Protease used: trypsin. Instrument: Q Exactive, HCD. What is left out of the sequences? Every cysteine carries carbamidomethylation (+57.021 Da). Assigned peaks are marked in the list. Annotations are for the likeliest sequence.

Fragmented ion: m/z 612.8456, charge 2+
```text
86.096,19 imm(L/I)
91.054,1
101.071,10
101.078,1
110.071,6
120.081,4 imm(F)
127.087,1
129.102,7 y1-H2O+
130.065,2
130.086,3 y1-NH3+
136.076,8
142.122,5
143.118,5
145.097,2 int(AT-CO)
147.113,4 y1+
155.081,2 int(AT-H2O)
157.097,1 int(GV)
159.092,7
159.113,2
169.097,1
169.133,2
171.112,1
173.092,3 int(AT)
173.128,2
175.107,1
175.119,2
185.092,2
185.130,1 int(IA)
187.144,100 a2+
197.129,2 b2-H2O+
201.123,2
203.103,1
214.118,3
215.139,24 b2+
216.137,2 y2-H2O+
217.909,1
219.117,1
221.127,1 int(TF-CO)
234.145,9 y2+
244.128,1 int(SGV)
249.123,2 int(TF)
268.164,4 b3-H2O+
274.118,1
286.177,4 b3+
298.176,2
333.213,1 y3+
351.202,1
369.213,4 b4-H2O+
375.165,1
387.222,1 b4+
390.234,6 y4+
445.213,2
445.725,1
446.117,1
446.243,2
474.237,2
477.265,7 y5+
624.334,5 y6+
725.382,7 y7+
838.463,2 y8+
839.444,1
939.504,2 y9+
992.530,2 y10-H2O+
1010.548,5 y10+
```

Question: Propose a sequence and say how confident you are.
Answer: TIATLTFSGVSK
Match probability: 99%

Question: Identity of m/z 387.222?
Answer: The peak at m/z 387.222 belongs to b4+, i.e. the first 4 residues (TIAT), charge 1+.